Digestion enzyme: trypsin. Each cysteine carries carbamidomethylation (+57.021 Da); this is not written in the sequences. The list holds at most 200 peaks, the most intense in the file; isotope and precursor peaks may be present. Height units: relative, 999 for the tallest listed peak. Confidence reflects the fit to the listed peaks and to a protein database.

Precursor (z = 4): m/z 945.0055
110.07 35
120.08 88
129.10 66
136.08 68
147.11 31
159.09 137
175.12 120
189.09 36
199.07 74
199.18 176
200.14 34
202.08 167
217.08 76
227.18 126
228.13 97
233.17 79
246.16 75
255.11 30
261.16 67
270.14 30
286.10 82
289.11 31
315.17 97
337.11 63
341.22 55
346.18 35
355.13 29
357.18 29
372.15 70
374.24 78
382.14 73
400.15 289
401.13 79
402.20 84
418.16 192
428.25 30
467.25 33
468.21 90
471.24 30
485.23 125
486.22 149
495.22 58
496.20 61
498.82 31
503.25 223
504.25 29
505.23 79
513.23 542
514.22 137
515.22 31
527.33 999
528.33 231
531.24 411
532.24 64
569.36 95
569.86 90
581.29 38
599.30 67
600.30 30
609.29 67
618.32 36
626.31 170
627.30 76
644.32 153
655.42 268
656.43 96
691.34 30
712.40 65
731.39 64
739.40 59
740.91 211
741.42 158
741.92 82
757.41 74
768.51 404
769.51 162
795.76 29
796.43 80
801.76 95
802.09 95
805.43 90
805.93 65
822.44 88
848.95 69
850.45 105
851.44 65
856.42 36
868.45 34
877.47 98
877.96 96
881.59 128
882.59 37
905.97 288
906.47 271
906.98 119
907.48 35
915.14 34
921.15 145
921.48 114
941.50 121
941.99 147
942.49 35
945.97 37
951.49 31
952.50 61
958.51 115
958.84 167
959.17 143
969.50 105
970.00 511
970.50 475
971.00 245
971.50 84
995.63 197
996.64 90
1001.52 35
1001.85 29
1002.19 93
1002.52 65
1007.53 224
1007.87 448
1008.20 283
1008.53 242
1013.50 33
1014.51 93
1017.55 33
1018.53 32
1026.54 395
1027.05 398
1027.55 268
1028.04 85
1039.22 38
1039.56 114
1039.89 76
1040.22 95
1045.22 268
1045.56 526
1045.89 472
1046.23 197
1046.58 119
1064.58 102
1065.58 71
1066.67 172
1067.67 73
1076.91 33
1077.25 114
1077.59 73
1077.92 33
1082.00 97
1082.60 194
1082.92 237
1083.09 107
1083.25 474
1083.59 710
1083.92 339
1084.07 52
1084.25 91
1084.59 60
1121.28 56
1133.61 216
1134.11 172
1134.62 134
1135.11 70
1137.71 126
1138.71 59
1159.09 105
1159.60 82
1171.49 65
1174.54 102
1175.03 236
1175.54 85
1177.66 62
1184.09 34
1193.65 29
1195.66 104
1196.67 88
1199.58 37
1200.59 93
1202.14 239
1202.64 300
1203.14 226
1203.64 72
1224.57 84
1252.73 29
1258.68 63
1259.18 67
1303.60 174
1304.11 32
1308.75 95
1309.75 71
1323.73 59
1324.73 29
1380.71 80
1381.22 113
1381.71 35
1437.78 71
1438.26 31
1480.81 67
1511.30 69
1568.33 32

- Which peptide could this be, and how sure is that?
  ESSNIILFIDEIHTIIGAGGSEGGNDAANILKPALAR 0.99

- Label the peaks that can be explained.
  y1 175.12, y2 246.16, y5 527.33, y6 655.42, y7 768.51, y8 881.59, y9 995.63, y10 1066.67, y11 1137.71, y11++ 569.36, y12 1252.73, y14++ 712.40, y15 1480.81, y15++ 740.91, y16++ 805.43, y17++ 848.95, y18++ 877.47, y19++ 905.97, y20++ 941.50, y21++ 970.00, y22++ 1026.54, y24++ 1133.61, y25++ 1202.14, y25+++ 801.76, y26++ 1258.68, y28++ 1380.71, y29+++ 958.51, y30+++ 1007.53, y31+++ 1045.22, y32+++ 1082.92, b2 217.08, b4 418.16, b5 531.24, b6 644.32, b7 757.41, b9 1017.55, y16-H2O++ 796.43, y18-H2O++ 868.45, b2-H2O 199.07, b3-H2O 286.10, b4-H2O 400.15, b4-NH3 401.13, b5-H2O 513.23, b5-NH3 514.22, b6-H2O 626.31, b6-NH3 627.30, b7-H2O 739.40, a2 189.09, a5 503.25, internal II-CO 199.18, internal NI-CO 200.14, internal SN 202.08, internal II 227.18, internal NI 228.13, internal LF-CO 233.17, internal LF 261.16, internal SSN 289.11, internal SNI 315.17, internal NII 341.22, internal NDAA 372.15, internal ILF 374.24, internal SSNI 402.20, internal SNII 428.25, internal IDEI 471.24, internal DEIH 495.22, internal FIDE 505.23, imm. H 110.07, imm. F 120.08, a5 iso1 504.25, b5-NH3 iso1 515.22, y5 iso1 528.33, b5 iso1 532.24, y11++ iso1 569.86, y6 iso1 656.43, y15++ iso1 741.42, y15++ iso2 741.92, y7 iso1 769.51, y25+++ iso1 802.09, y16++ iso1 805.93, y18++ iso1 877.96, y8 iso1 882.59, y19++ iso1 906.47, y19++ iso2 906.98, y19++ iso3 907.48, y20++ iso1 941.99, y20++ iso2 942.49, y21++ iso1 970.50, y21++ iso2 971.00, y21++ iso3 971.50, y9 iso1 996.64, y30+++ iso1 1007.87, y30+++ iso2 1008.20, y30+++ iso3 1008.53, y22++ iso1 1027.05, y22++ iso2 1027.55, y22++ iso3 1028.04, y31+++ iso1 1045.56, y31+++ iso2 1045.89, y31+++ iso3 1046.23, y10 iso1 1067.67, y32+++ iso1 1083.25, y32+++ iso2 1083.59, y32+++ iso3 1083.92, y24++ iso1 1134.11, y11 iso1 1138.71, y25++ iso1 1202.64, y25++ iso2 1203.14, y25++ iso3 1203.64, y26++ iso1 1259.18, y28++ iso1 1381.22

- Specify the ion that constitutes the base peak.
  The signal at m/z 527.33 is annotated y5: the last 5 residues (PALAR), charge 1+.

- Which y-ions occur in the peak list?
  y1, y2, y5, y6, y7, y8, y9, y10, y11, y12, y14, y15, y16, y17, y18, y19, y20, y21, y22, y24, y25, y26, y28, y29, y30, y31 and y32.

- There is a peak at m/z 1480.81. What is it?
  m/z: 1480.81 | Ion: y15 | Description: the last 15 residues (GGNDAANILKPALAR), charge 1+

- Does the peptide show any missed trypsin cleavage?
  There are none.